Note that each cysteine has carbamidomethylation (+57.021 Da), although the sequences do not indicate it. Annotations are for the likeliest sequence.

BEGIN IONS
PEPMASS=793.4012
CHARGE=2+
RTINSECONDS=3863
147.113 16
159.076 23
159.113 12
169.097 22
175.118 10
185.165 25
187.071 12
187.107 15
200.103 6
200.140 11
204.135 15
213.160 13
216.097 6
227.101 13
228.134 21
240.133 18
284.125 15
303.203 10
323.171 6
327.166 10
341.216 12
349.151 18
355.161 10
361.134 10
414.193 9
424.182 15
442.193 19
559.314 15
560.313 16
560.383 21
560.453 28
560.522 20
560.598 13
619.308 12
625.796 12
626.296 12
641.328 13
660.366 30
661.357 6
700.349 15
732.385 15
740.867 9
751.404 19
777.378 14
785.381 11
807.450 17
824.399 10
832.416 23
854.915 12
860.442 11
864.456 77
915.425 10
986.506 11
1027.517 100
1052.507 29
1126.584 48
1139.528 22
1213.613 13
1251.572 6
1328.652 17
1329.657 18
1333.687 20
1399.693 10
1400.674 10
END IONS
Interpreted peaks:
mz,ion
1027.517,y10
864.456,y9
1126.584,y11
660.366,y7
159.076,int. SA
169.097,b2-18
228.134,int. QV
442.193,b5-18
240.133,b3-18
1329.657,y13+i
807.450,y8
1328.652,y13
147.113,y1
559.314,y6
700.349,y14^2
187.107,b2
204.135,y2
1213.613,y12
187.071,int. AN[Deamidated]
159.113,a2
200.140,int. QV-28
361.134,int. SAN[Deamidated]S
1399.693,y14
355.161,b4-18
303.203,y3
200.103,int. AQ
ID: VSAN[Deamidated]SVYGFTGAQVGK, strong
Calculated monoisotopic mass: 1584.7784 Da
Error: +6.0 ppm
Protein match: DNA polymerase delta catalytic subunit (POLD1, P28340)
Protein positions: 695-710
Taxon: Homo sapiens
Measured neutral mass: 1584.788 Da
Order not fixed by the main ion series: V1-S2, G11-Q13

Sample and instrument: The sample was prepared from Homo sapiens. Sample conditions: strain: NB4; material: cells; medium: RPMI-1640; method: label-free nanoLC-MS/MS, Q Exactive, Top10 HCD. Protein cleavage by trypsin. Ion dissociation was performed by HCD.